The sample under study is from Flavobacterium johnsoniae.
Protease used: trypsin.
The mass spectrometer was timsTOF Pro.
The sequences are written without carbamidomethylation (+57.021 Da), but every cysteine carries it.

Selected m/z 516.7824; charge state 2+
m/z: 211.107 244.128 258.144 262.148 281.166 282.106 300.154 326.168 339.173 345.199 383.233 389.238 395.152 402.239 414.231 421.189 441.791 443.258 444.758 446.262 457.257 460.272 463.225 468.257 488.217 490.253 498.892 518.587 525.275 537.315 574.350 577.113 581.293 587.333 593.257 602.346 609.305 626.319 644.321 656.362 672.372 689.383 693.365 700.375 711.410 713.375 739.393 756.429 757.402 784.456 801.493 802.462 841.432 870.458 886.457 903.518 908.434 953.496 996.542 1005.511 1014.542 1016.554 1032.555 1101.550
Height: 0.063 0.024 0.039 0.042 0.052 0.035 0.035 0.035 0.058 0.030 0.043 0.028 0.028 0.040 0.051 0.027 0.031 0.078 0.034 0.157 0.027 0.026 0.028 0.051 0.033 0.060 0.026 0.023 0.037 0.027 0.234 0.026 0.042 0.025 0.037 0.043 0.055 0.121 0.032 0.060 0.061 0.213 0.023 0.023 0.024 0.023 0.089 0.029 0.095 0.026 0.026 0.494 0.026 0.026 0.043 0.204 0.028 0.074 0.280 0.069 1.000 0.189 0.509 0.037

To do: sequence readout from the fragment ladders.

With a charge of 2+, the precursor at m/z 516.7824 amounts to 1031.550 Da as a neutral molecule.

From a start of water plus a proton (19.018), the y ions read from the C-terminal end:
y 389.238: +370.220 = a gap that this step does not resolve
y 446.262: +57.024 = G
y 574.350: +128.088 = K
y 689.383: +115.033 = D
y 802.462: +113.079 = L/I
y 903.518: +101.056 = T
Delta (MH+ - last y): 129.04 = E

With a proton (1.007) as the starting point, the b ladder from the N-terminus reads:
b 644.321: +643.314 = a gap that this step does not resolve
b 757.402: +113.081 = L/I
b 886.457: +129.055 = E
Remainder from the last b ion to MH+ minus water: 128.09 = K

The matched peptide is ETLDKGLEK, calculated mass 1031.550 Da. Note that the steps do not separate L from I.

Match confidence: 99%
Fragment matches:
  389.238 y3
  446.262 y4
  574.350 y5
  689.383 y6
  345.199 y6²⁺
  802.462 y7
  903.518 y8
  644.321 b6
  757.402 b7
  886.457 b8
  258.144 y2-H2O
  784.456 y7-H2O
  443.258 y8-H2O²⁺
  326.168 b3-H2O
  626.319 b6-H2O
  739.393 b7-H2O
  1032.555 precursor
  300.154 int(GLE)
  414.231 int(LDKG)